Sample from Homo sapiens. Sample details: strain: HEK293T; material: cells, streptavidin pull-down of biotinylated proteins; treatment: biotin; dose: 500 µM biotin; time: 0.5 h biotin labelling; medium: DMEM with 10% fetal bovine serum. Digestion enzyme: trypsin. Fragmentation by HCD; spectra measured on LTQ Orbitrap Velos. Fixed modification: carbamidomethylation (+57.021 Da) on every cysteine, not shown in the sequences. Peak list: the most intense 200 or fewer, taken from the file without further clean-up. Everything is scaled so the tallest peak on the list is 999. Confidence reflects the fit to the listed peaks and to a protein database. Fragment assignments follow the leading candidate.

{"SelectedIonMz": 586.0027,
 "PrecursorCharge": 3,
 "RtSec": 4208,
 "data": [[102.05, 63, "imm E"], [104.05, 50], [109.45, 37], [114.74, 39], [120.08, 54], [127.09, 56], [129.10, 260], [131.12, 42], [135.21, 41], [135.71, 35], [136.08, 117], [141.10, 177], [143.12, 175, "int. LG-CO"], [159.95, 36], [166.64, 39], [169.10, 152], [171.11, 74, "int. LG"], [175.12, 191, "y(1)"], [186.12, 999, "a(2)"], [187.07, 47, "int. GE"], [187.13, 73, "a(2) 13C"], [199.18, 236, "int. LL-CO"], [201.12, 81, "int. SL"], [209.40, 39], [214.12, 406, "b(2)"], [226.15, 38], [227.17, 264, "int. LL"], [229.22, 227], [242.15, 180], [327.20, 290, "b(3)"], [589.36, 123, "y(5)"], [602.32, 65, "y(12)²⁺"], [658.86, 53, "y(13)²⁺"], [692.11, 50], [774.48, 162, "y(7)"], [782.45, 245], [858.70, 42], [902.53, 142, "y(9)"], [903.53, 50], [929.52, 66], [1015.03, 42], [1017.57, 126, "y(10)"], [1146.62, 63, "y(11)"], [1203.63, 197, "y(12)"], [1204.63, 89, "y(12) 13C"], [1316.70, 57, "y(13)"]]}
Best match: NVLLLGEDGAGKTSLIR
Probability: 99%
Calculated monoisotopic mass: 1754.9890 Da | Error: -1.6 ppm | Intensity explained: 65% | Bonds covered: 10 of 16 | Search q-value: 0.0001 | Organism: Homo sapiens | Residues whose order the peaks leave open: N1-V2, G9-A10, G11-K12, T13-I16